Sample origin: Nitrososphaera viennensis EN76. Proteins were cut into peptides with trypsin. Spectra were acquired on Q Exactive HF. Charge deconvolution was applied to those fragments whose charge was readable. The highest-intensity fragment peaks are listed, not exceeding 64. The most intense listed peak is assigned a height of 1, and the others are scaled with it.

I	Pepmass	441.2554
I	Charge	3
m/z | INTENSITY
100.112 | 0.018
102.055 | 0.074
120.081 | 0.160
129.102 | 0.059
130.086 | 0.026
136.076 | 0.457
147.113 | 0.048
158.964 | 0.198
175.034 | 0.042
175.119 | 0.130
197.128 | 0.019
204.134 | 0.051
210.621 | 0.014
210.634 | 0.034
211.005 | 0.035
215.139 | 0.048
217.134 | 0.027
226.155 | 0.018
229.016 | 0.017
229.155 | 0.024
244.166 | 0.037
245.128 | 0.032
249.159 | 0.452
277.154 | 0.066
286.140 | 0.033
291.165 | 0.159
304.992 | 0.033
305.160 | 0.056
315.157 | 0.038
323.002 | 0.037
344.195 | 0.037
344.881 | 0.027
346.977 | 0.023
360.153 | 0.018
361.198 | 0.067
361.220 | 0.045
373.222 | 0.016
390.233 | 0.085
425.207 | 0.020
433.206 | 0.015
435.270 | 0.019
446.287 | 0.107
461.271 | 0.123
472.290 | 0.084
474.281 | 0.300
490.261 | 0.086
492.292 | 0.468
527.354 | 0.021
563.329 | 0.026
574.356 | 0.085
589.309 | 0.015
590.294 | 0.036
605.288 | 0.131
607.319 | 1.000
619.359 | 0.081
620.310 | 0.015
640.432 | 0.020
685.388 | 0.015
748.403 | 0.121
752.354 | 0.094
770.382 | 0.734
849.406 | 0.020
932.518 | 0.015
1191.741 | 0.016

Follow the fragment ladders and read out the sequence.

Since the precursor at m/z 441.2554 has charge 3+, its neutral mass is 1320.744 Da.

Beginning at water plus a proton (19.018), read the y ions from the C-terminus:
y1 147.113: +128.095 = K
y2 204.134: +57.021 = G
y3 291.165: +87.031 = S
y4 390.233: +99.068 = V
y5 461.271: +71.038 = A
y6 574.356: +113.085 = L/I
Mass difference, last y ion to MH+: 747.40 = an open gap

b series, read from the N-terminus, starting from a proton (1.007):
b2 226.155: +225.148 = a gap that fits K + P (order open)
b3 373.222: +147.067 = F
b4 472.290: +99.068 = V
b5 619.359: +147.069 = F
b6 748.403: +129.044 = E
b8 932.518: +184.115 = a gap that fits A + L/I (order open)

The steps fix (225.148 Da)FVFELAVSGK, where a mass stands for residues that they leave open. L = Leu or Ile.

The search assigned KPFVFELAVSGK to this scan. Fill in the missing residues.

225.148 Da is KP, whose residues add up to 225.148.
Whole peptide: calculated 1320.744 Da, measured 1320.744.

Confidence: almost certain, 99%
Peak identities: 120.081 = imm F, 291.165 = y_3+, 461.271 = y_5+, 748.403 = b_6+, 390.233 = y_4+, 574.356 = y_6+, 472.290 = b_4+, 619.359 = b_5+, 102.055 = imm E, 129.102 = y_1-H2O+, 204.134 = y_2+, 147.113 = y_1+, 130.086 = y_1-NH3+, 226.155 = b_2+, 373.222 = b_3+, 685.388 = y_7-H2O+, 932.518 = b_8+